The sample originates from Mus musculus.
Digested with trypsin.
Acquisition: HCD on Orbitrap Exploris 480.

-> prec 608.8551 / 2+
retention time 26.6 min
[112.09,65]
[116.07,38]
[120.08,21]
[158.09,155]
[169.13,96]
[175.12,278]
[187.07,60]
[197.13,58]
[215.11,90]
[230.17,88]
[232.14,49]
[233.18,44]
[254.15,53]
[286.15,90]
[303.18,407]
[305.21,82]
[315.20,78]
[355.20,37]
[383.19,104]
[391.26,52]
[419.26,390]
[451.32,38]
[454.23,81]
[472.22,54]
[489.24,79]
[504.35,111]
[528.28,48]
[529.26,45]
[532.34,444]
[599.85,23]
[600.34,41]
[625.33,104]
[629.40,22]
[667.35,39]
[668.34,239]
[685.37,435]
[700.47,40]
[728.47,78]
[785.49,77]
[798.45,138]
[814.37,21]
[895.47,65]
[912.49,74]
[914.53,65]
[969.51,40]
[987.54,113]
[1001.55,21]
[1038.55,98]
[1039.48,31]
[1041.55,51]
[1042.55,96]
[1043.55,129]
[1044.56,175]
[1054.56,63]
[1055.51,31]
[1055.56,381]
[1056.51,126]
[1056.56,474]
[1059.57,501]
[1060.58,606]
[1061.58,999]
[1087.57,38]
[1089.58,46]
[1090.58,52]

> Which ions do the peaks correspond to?
175.12 y1 +R; 232.14 y2 +G; 303.18 y3 +A; 489.24 y5 +GE; 685.37 y7 +PV; 798.45 y8 +L; 419.26 b1 +[TMTpro]-N; 532.34 b2 +L; 629.40 b3 +P; 728.47 b4 +V; 785.49 b5 +G; 914.53 b6 +E; 158.09 y1-NH3; 215.11 y2-NH3; 286.15 y3-NH3; 472.22 y5-NH3; 667.35 y7-H2O; 668.34 y7-NH3; 391.26 a1; 504.35 a2; 700.47 a4; 599.85 prec-H2O 2+; 600.34 prec-NH3 2+; 254.15 internal PVG; 383.19 internal PVGE; 454.23 internal PVGEA; 112.09 imm R-NH3; 305.21 tag ion

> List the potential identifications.
* [TMTpro]-NLPVGEAGR, 99%

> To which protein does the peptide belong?
Catalase (Cat, P24270), residues 244 to 252.

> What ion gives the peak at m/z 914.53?
At m/z 914.53 the ion is b6, which denotes the first 6 residues (NLPVGE), charge 1+.